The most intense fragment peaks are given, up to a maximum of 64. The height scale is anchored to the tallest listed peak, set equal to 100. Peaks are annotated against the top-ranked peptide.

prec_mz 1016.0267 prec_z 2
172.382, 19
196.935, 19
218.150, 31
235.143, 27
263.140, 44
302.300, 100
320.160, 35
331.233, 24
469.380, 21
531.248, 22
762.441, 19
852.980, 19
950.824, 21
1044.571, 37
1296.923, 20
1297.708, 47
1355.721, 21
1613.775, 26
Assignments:
218.150	y2
235.143	a2
263.140	b2
320.160	b3
331.233	y3
1044.571	y11
1297.708	y14
Sequences that fit: {"YVGVEEGPGVNASGVDAVLAK": "high"}
Share of listed intensity explained: 44%
Bonds covered: 6 of 20
Observed mass: 2030.039 Da

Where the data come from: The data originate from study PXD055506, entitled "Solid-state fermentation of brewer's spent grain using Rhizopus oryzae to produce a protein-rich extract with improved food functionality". Organisms in this study: Hordeum vulgare and Rhizopus arrhizus. Experimental condition: treatment: solid-state fermentation with Rhizopus oryzae; material: brewer's spent grain. The peptides result from digestion with trypsin. For these measurements the instrument was Q Exactive HF and fragmentation was done by HCD.